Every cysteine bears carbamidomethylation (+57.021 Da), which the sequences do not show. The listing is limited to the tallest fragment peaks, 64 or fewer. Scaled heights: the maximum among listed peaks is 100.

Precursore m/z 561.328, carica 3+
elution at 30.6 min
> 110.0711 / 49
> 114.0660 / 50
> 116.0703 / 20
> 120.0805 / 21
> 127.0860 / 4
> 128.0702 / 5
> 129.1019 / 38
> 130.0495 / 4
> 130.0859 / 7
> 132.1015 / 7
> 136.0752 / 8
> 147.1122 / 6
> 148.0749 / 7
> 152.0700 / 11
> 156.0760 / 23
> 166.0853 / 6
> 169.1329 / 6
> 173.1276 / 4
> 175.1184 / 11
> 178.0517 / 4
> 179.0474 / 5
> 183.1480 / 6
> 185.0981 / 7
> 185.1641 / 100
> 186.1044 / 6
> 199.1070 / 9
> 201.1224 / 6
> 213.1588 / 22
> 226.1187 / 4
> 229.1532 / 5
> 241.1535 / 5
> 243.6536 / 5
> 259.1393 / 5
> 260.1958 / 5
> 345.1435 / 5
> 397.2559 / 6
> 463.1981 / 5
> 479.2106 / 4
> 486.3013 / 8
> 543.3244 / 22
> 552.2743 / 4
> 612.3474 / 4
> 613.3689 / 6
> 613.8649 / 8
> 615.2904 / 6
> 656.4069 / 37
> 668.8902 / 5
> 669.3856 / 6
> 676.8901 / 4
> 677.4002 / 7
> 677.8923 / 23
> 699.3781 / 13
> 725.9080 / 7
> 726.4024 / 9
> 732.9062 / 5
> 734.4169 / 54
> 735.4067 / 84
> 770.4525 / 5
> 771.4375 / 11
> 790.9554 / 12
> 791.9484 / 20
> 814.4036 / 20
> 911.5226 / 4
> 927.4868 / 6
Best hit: VIDQSRVLN[+0.9840]LGPITR
Chance of being right: 95%
Mods: deamidation on N9
Monoisotopic mass: 1680.9523 Da
Backbone bonds with an ion: 10 of 14
From protein: Uromodulin (UMOD, P07911)
Protein positions: 592-606
Observed mass: 1680.962 Da
Stretches of unproven order: S5-R6, V7-L8, P12-T14
Matched peaks:
> 110.0711 / 49 "none"
> 114.0660 / 50 "none"
> 116.0703 / 20 "none"
> 120.0805 / 21 "none"
> 127.0860 / 4 "none"
> 128.0702 / 5 "none"
> 129.1019 / 38 "none"
> 130.0495 / 4 "none"
> 130.0859 / 7 "none"
> 132.1015 / 7 "none"
> 136.0752 / 8 "none"
> 147.1122 / 6 "none"
> 148.0749 / 7 "none"
> 152.0700 / 11 "none"
> 156.0760 / 23 "none"
> 166.0853 / 6 "none"
> 169.1329 / 6 "none"
> 173.1276 / 4 "none"
> 175.1184 / 11 "y1"
> 178.0517 / 4 "none"
> 179.0474 / 5 "none"
> 183.1480 / 6 "none"
> 185.0981 / 7 "none"
> 185.1641 / 100 "a2"
> 186.1044 / 6 "none"
> 199.1070 / 9 "none"
> 201.1224 / 6 "none"
> 213.1588 / 22 "b2"
> 226.1187 / 4 "none"
> 229.1532 / 5 "none"
> 241.1535 / 5 "none"
> 243.6536 / 5 "y4^2"
> 259.1393 / 5 "y2-17"
> 260.1958 / 5 "none"
> 345.1435 / 5 "none"
> 397.2559 / 6 "none"
> 463.1981 / 5 "none"
> 479.2106 / 4 "none"
> 486.3013 / 8 "y4"
> 543.3244 / 22 "y5"
> 552.2743 / 4 "none"
> 612.3474 / 4 "none"
> 613.3689 / 6 "none"
> 613.8649 / 8 "y11^2"
> 615.2904 / 6 "none"
> 656.4069 / 37 "y6"
> 668.8902 / 5 "y12-18^2"
> 669.3856 / 6 "y12-17^2"
> 676.8901 / 4 "none"
> 677.4002 / 7 "none"
> 677.8923 / 23 "y12^2"
> 699.3781 / 13 "b6"
> 725.9080 / 7 "none"
> 726.4024 / 9 "y13-18^2"
> 732.9062 / 5 "none"
> 734.4169 / 54 "none"
> 735.4067 / 84 "y13^2"
> 770.4525 / 5 "none"
> 771.4375 / 11 "y7"
> 790.9554 / 12 "none"
> 791.9484 / 20 "y14^2"
> 814.4036 / 20 "none"
> 911.5226 / 4 "b8"
> 927.4868 / 6 "none"

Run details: Source species: Homo sapiens. Sample details: material: urine; clinical group: healthy; extract: endogenous peptide fraction (ultrafiltrate); fraction: fraction 7-9; method: LC-MS/MS, Q Exactive. Fragmentation was carried out by HCD.